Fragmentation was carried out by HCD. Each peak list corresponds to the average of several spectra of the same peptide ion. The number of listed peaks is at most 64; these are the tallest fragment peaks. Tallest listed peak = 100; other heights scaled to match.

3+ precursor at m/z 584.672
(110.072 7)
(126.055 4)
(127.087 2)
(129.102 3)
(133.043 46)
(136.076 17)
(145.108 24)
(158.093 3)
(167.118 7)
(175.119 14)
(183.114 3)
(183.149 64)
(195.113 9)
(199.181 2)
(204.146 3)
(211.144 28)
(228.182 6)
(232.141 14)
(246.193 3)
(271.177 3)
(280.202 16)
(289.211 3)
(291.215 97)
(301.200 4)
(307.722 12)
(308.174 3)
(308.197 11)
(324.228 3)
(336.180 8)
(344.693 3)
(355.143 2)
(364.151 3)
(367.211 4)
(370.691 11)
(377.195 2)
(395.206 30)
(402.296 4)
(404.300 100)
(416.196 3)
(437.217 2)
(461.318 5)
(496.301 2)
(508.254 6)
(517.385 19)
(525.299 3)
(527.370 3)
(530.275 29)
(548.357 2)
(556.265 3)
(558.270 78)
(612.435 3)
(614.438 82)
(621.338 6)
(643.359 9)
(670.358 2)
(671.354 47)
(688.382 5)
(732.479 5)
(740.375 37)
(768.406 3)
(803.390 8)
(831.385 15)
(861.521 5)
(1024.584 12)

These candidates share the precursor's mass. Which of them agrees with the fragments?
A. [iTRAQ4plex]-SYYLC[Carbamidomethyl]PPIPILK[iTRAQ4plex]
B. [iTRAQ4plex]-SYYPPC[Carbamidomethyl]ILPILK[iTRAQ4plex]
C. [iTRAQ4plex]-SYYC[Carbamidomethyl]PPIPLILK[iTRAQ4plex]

A, peptide [iTRAQ4plex]-SYYLC[Carbamidomethyl]PPIPILK[iTRAQ4plex]. Matched b and y ions per candidate: 11 for A, 8 for B and 6 for C.

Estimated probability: 99%
Interpreted peaks: 404.300 -> y2; 291.215 -> y1; 614.438 -> y4; 558.270 -> b3; 183.149 -> internal PI-28; 671.354 -> b4; 133.043 -> immonium C(cam); 395.206 -> b2; 530.275 -> a3; 211.144 -> internal PI; 145.108 -> cleaved tag; 517.385 -> y3; 136.076 -> immonium Y; 831.385 -> b5; 232.141 -> b1; 307.722 -> y4^2; 308.197 -> internal PPI; 643.359 -> a4; 195.113 -> internal PP; 803.390 -> a5; 167.118 -> internal PP-28; 461.318 -> y7^2; 367.211 -> a2; 204.146 -> a1; 324.228 -> internal IPI; 355.143 -> internal C[Carbamidomethyl]PP; 377.195 -> b2-18